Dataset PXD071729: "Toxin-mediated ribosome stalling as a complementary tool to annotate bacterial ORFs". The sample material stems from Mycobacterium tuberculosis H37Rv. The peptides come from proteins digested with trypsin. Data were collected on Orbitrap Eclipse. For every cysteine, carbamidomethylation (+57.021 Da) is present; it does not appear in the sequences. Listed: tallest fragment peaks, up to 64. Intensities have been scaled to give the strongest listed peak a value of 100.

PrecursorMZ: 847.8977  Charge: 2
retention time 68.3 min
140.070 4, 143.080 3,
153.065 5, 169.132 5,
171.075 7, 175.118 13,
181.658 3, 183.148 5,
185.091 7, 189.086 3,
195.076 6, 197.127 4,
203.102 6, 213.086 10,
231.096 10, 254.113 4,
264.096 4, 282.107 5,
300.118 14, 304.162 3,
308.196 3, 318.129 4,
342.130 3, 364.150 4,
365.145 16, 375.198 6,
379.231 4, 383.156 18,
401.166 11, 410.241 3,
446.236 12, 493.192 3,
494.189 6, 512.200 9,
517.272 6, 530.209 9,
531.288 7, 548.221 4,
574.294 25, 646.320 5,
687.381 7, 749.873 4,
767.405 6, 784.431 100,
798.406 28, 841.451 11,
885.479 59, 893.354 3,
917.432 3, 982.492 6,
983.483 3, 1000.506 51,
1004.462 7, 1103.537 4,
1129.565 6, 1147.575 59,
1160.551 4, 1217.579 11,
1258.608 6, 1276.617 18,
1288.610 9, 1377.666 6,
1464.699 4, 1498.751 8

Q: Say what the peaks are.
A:
143.080,internal AA
171.075,internal TS-H2O
175.118,y1
189.086,internal TS
203.102,a2
213.086,b2-H2O
231.096,b2
300.118,b3-H2O
304.162,y2
318.129,b3
364.150,internal FDT
375.198,y3
401.166,b4-H2O
410.241,internal PIGAA
446.236,y4
493.192,internal TEFD
517.272,y5
530.209,b5-H2O
548.221,b5
574.294,y6
687.381,y7
767.405,y8-NH3
784.431,y8
885.479,y9
893.354,b8-H2O
982.492,y10-H2O
983.483,y10-NH3
1000.506,y10
1129.565,y11-H2O
1147.575,y11
1258.608,y12-H2O
1276.617,y12
1377.666,y13
1464.699,y14

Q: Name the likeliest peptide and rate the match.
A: ETSTEFDTPIGAAAER
Estimated confidence: 99%
Likely also present: VPPIAGGVSGVDDAGVER, 2+, precursor 847.94. Ions: b2 197.127, y5 531.288, y6 646.320, y9 917.432, y10 1004.462, y11 1103.537, y12 1160.551, y13 1217.579, y14 1288.610, y16 1498.751